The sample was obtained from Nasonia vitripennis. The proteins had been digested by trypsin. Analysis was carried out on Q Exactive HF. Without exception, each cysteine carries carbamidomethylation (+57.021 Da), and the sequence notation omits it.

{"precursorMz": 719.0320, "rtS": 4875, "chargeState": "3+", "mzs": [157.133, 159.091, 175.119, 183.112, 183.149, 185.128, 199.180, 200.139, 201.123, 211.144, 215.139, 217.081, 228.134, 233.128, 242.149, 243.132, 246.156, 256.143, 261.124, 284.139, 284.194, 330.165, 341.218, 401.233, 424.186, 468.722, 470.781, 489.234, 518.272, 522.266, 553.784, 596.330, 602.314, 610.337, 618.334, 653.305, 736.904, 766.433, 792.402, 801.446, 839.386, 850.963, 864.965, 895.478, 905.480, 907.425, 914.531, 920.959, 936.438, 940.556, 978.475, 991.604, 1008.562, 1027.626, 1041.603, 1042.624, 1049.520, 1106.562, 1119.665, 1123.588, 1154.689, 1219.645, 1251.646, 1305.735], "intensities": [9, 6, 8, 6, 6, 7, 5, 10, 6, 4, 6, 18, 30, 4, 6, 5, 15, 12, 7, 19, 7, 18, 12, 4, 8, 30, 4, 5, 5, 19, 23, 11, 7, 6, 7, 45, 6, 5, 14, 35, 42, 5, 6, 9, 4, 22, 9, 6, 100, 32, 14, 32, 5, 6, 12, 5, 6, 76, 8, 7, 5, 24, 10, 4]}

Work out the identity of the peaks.
175.119 (y1); 246.156 (y2); 522.266 (y4); 653.305 (y5); 839.386 (y6); 936.438 (y7); 468.722 (y7++); 1049.520 (y8); 920.959 (y14++); 978.475 (y15++); 200.139 (b2); 618.334 (b5); 1106.562 (b9); 553.784 (b9++); 1219.645 (b10); 183.112 (b2-NH3); 183.149 (PL-CO internal); 211.144 (PL internal); 256.143 (PW-CO internal); 284.139 (PW internal); 489.234 (PLYD internal); 602.314 (PLYDI internal); 159.091 (W immonium)

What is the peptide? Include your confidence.
#1 AKDFRPLYDIPWMFEAR (confident, 99%)
Probably co-isolated: LAGADIETYLLEK (2+), giving 185.128 (b2); 242.149 (b3); 766.433 (y6); 895.478 (y7); 1008.562 (y8); 1123.588 (y9); 1251.646 (y11)